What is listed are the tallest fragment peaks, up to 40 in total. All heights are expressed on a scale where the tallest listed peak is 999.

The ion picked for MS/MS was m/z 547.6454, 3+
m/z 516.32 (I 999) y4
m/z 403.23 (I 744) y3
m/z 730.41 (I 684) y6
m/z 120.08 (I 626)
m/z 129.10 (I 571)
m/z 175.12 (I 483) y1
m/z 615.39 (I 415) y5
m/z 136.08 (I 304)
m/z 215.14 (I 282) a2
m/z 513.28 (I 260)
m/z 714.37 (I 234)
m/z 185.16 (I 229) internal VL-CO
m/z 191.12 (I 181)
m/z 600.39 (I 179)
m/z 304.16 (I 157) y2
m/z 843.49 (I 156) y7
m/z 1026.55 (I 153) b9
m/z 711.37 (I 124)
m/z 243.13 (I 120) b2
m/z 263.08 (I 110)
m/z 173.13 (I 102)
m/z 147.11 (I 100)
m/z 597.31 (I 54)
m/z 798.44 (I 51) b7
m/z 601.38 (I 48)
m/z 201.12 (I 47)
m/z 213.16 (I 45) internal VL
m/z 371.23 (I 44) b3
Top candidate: IEKLQGELDVLVER (0.50); alternatively LEKLQGELDVLVER (0.50)

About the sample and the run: The specimen is from Pseudomonas putida KT2440. Sample conditions: strain: PaW85 (KT2440 isogenic); material: whole cells; genotype: truA deletion; medium: M9 glucose + casamino acids; time: mid-log phase. Peptides were produced with trypsin as the protease. Instrument used: LTQ Orbitrap XL.